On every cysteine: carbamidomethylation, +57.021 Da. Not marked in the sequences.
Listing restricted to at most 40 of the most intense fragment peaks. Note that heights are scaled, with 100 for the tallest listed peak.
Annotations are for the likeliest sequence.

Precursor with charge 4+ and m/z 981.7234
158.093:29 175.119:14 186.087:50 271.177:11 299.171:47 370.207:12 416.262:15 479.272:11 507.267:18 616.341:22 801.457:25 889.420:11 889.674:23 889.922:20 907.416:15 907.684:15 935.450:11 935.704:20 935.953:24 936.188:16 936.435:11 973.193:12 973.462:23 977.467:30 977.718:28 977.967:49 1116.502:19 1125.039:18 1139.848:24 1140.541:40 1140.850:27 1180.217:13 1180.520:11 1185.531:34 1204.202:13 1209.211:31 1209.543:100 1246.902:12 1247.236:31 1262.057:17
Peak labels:
mz,ion
158.093,a2
175.119,y1
186.087,b2
271.177,a3
299.171,b3
370.207,b4
416.262,y3
479.272,a5
507.267,b5
616.341,y5
801.457,y7
935.450,y31(4+)
935.704,y31(4+) M+1
935.953,y31(4+) M+2
977.467,p-NH3(4+)
977.718,p-NH3(4+) M+1
977.967,p-NH3(4+) M+2
Possible peptides: {"NALAHALQSSRHDCDLLREQYEEEQEGKAELQR": "probable, 90%"}
Mods: only the fixed ones | Chemical formula: C162H259N53O59S | Error: +0.7 ppm | Backbone bonds with an ion: 8 of 32 | Observed mass: 3922.864 Da

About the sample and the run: The sample was taken from Homo sapiens. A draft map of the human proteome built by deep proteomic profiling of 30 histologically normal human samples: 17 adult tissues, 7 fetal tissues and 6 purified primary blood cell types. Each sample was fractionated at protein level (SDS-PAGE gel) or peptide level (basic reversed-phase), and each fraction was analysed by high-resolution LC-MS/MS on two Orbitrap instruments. The sample: clinical group: histologically normal; time: fetal; material: liver; extract: basic reversed-phase peptide fractionation; method: basic reversed-phase fractionation, LTQ Orbitrap Elite; fraction: 05. Proteolysis was carried out with trypsin. The experiment used HCD for fragmentation.